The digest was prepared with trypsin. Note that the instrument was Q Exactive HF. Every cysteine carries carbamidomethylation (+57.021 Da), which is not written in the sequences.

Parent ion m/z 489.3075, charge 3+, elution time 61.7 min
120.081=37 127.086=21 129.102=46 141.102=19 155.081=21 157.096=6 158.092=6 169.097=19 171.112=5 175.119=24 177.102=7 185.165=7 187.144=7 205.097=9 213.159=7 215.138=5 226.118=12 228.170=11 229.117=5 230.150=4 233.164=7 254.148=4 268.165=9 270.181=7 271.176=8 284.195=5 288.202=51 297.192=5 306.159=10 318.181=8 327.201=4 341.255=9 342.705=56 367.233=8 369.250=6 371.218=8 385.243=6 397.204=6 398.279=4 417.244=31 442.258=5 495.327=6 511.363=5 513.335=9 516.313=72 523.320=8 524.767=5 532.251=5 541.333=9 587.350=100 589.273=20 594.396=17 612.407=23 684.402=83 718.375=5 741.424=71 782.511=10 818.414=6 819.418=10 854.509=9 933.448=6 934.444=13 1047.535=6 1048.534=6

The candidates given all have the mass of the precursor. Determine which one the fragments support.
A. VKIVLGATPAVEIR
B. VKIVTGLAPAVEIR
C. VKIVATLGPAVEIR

Choice C (VKIVATLGPAVEIR).

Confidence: 0.98
Peaks accounted for: 127.086 (GP-CO internal); 141.102 (PA-CO internal); 155.081 (GP internal); 158.092 (y1-NH3); 169.097 (PA internal); 171.112 (VA internal); 175.119 (y1); 185.165 (IV-CO internal); 187.144 (TL-CO internal); 213.159 (IV internal); 215.138 (TL internal); 226.118 (GPA internal); 228.170 (b2); 229.117 (VE internal); 268.165 (LGP internal); 271.176 (y2-NH3); 284.195 (IVA internal); 288.202 (y2); 341.255 (b3); 342.705 (y6 2+); 371.218 (y7 2+); 385.243 (IVAT internal); 397.204 (PAVE internal); 417.244 (y3); 511.363 (b5); 516.313 (y4); 587.350 (y5); 594.396 (b6-H2O); 612.407 (b6); 684.402 (y6); 741.424 (y7); 782.511 (b8); 854.509 (y8)
Apparently also in the isolation window: VGFLLDTKGPEMR, charge 3, m/z 488.26; its peaks: 157.096 (b2); 306.159 (y2); 532.251 (y4); 589.273 (y5); 818.414 (y7); 933.448 (y8)